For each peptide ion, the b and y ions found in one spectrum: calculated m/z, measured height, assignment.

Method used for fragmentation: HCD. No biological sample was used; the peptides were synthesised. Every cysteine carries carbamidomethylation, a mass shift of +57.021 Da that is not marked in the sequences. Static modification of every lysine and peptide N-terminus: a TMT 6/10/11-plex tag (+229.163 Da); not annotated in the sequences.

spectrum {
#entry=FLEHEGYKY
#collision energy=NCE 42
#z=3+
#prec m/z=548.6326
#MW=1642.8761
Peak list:
619.365; 999 = b(3)
490.323; 330 = b(2)
377.239; 270 = b(1)
759.424; 270 = y(4)
539.339; 190 = y(2)
378.716; 170 = b(4)^2
888.466; 130 = y(5)
471.748; 70 = b(6)^2
702.402; 70 = y(3)
443.237; 60 = b(5)^2
756.424; 60 = b(4)
182.081; 20 = y(1)
513.266; 10 = y(6)^2
885.467; 10 = b(5)
942.488; 10 = b(6)
1025.525; 10 = y(6)
}

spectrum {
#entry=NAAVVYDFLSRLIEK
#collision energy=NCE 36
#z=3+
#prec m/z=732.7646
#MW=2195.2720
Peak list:
617.890; 999 = y(8)^2
618.402; 809 = y(3)
962.514; 509 = b(7)
585.356; 290 = b(4)
684.424; 230 = b(5)
486.287; 200 = b(3)
376.276; 190 = y(1)
505.318; 180 = y(2)
344.213; 160 = b(1)
731.486; 160 = y(4)
415.250; 130 = b(2)
891.522; 130 = y(13)^2
927.040; 130 = y(14)^2
856.003; 90 = y(12)^2
911.009; 90 = b(14)^2
1109.583; 90 = b(8)
806.469; 80 = y(11)^2
847.488; 70 = b(6)
756.935; 50 = y(10)^2
487.813; 30 = y(6)^2
675.403; 30 = y(9)^2
789.946; 30 = b(12)^2
846.488; 30 = b(13)^2
1512.862; 30 = y(10)
444.297; 20 = y(5)^2
544.355; 20 = y(7)^2
974.620; 20 = y(6)
1234.772; 20 = y(8)
1349.799; 20 = y(9)
1611.931; 20 = y(11)
1309.699; 10 = b(10)
}

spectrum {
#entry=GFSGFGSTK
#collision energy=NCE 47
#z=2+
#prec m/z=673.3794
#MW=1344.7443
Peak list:
376.276; 999 = y(1)
287.192; 959 = b(1)
578.314; 470 = b(4)
434.260; 410 = b(2)
521.292; 390 = b(3)
477.323; 240 = y(2)
621.377; 240 = y(4)
564.355; 190 = y(3)
725.382; 190 = b(5)
782.403; 190 = b(6)
825.467; 100 = y(6)
912.499; 80 = y(7)
}

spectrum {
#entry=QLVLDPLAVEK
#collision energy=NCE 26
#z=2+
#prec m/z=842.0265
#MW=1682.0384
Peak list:
885.561; 999 = y(6)
798.492; 979 = b(5)
570.381; 290 = b(3)
1113.672; 200 = y(8)
471.313; 190 = b(2)
358.229; 180 = b(1)
376.276; 160 = y(1)
683.465; 160 = b(4)
1000.588; 150 = y(7)
505.318; 120 = y(2)
1212.740; 100 = y(9)
1325.824; 100 = y(10)
604.387; 80 = y(3)
675.424; 60 = y(4)
1307.777; 60 = b(10)
1079.666; 50 = b(8)
1178.735; 50 = b(9)
1008.629; 40 = b(7)
788.508; 10 = y(5)
}

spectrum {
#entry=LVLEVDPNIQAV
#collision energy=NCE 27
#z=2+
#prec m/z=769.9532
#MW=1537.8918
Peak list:
898.545; 999 = b(6)
1109.640; 440 = b(8)
1222.724; 370 = b(9)
783.518; 270 = b(5)
317.182; 190 = y(3)
684.449; 120 = b(4)
641.362; 80 = y(6)
118.086; 60 = y(1)
442.323; 40 = b(2)
555.407; 40 = b(3)
189.123; 30 = y(2)
343.254; 20 = b(1)
430.266; 20 = y(4)
756.389; 20 = y(7)
995.597; 20 = b(7)
1350.783; 10 = b(10)
}

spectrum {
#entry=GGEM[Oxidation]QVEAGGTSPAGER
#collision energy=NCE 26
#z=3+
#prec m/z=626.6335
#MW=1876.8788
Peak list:
831.396; 999 = y(9)
748.350; 979 = b(5)
1031.475; 759 = y(11)
902.433; 639 = y(10)
529.273; 400 = y(5)
620.291; 400 = b(4)
774.374; 360 = y(8)
616.305; 330 = y(6)
847.418; 300 = b(6)
717.353; 180 = y(7)
976.461; 170 = b(7)
473.256; 90 = b(3)
265.140; 70 = y(5)^2
361.183; 70 = y(3)
175.119; 60 = y(1)
1047.498; 60 = b(8)
1130.544; 50 = y(12)
451.720; 40 = y(10)^2
1104.519; 40 = b(9)
308.656; 30 = y(6)^2
432.220; 30 = y(4)
516.241; 30 = y(11)^2
}

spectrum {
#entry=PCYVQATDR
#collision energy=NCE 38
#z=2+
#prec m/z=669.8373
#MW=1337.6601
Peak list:
175.119; 999 = y(1)
650.317; 350 = b(3)
749.385; 300 = b(4)
877.444; 240 = b(5)
1164.556; 230 = b(8)
487.254; 170 = b(2)
948.481; 120 = b(6)
462.231; 90 = y(4)
689.358; 80 = y(6)
852.421; 80 = y(7)
1012.452; 70 = y(8)
590.289; 60 = y(5)
290.146; 50 = y(2)
391.194; 50 = y(3)
1049.529; 40 = b(7)
327.223; 10 = b(1)
}

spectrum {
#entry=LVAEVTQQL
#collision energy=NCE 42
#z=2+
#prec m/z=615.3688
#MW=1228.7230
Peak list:
642.402; 999 = b(4)
513.360; 340 = b(3)
442.323; 280 = b(2)
343.254; 240 = b(1)
741.471; 220 = b(5)
132.102; 60 = y(1)
842.518; 60 = b(6)
260.160; 30 = y(2)
970.577; 10 = b(7)
}

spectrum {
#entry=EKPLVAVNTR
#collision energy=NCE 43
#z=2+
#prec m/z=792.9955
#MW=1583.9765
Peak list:
513.342; 999 = b(5)^2
548.860; 759 = b(6)^2
869.520; 749 = y(8)
175.119; 629 = y(1)
359.213; 450 = b(1)
716.471; 400 = b(2)
613.893; 250 = y(9)^2
655.416; 240 = b(8)^2
1025.676; 240 = b(5)
598.394; 230 = b(7)^2
926.608; 200 = b(4)
276.167; 190 = y(2)
1096.713; 180 = b(6)
1410.872; 170 = b(9)
659.383; 160 = y(6)
1226.778; 140 = y(9)
390.210; 120 = y(3)
772.468; 100 = y(7)
489.278; 90 = y(4)
813.523; 60 = b(3)
}

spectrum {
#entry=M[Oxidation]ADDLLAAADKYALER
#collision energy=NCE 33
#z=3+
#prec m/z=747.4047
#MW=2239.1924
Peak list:
504.806; 999 = y(6)^2
781.959; 559 = y(12)^2
175.119; 470 = y(1)
932.504; 360 = y(15)^2
839.472; 320 = y(13)^2
1033.548; 240 = b(15)^2
678.297; 190 = b(4)
791.381; 190 = b(5)
725.417; 170 = y(11)^2
633.356; 140 = y(9)^2
668.875; 120 = y(10)^2
896.986; 100 = y(14)^2
912.484; 100 = b(13)^2
1336.742; 100 = y(10)
795.434; 90 = b(11)^2
1232.603; 90 = b(10)
377.206; 80 = b(1)
563.270; 80 = b(3)
597.838; 80 = y(8)^2
876.966; 80 = b(12)^2
904.465; 80 = b(6)
562.319; 70 = y(7)^2
651.346; 60 = y(5)
1008.604; 60 = y(6)
1123.631; 60 = y(7)
1265.705; 60 = y(9)
1194.668; 50 = y(8)
417.246; 40 = y(3)
969.026; 40 = b(14)^2
304.162; 30 = y(2)
448.243; 20 = b(2)
1046.539; 20 = b(8)
}